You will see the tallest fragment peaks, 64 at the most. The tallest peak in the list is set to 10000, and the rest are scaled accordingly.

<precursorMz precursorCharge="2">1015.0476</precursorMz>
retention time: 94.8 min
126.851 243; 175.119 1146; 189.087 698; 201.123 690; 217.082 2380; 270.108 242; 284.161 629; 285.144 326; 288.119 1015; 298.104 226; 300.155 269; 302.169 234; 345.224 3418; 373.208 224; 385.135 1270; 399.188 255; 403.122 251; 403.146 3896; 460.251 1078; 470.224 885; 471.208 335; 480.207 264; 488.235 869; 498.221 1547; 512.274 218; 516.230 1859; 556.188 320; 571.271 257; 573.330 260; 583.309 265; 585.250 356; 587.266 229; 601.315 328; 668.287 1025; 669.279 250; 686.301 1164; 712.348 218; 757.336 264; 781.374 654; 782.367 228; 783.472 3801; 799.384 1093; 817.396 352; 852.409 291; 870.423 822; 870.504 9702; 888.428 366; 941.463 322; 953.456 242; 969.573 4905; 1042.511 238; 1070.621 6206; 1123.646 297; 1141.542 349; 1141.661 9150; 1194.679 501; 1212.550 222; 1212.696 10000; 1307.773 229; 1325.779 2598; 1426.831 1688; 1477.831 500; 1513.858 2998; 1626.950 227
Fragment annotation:
175.119	y1 +R
345.224	y3 +AV
460.251	y4 +D
573.330	y5 +I
783.472	y7 +PI
870.504	y8 +S
969.573	y9 +V
1070.621	y10 +T
1141.661	y11 +A
1212.696	y12 +A
1325.779	y13 +L
1426.831	y14 +T
1513.858	y15 +S
1626.950	y16 +I
217.082	b2 +SE
288.119	b3 +A
403.146	b4 +D
516.230	b5 +I
817.396	b8 +STL
888.428	b9 +A
1123.646	y11-18
1194.679	y12-18
1307.773	y13-18
270.108	b3-18
385.135	b4-18
498.221	b5-18
585.250	b6-18
686.301	b7-18
799.384	b8-18
870.423	b9-18
941.463	b10-18
1042.511	b11-18
189.087	a2
488.235	a5
201.123	internal-IS
284.161	internal-VSP
300.155	internal-ADI
302.169	internal-IST
373.208	internal-STLA
Candidate: SEADISTLAATVSPIIDAVR [secure, 99%]
Theoretical neutral mass: 2028.0739 Da | Precursor error: +3.3 ppm | Matched intensity: 90% | Bonds covered: 16 of 19 | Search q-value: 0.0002 | Protein: Histidinol dehydrogenase (THSYN_12320, A0A2K8UGN8) | Neutral mass: 2028.081 Da

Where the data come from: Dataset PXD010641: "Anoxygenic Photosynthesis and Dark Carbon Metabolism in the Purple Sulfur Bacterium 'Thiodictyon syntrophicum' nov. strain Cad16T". Organism of origin: Candidatus Thiodictyon syntrophicum str. Cad16. The sample was digested using trypsin. Instrument: Q Exactive, HCD.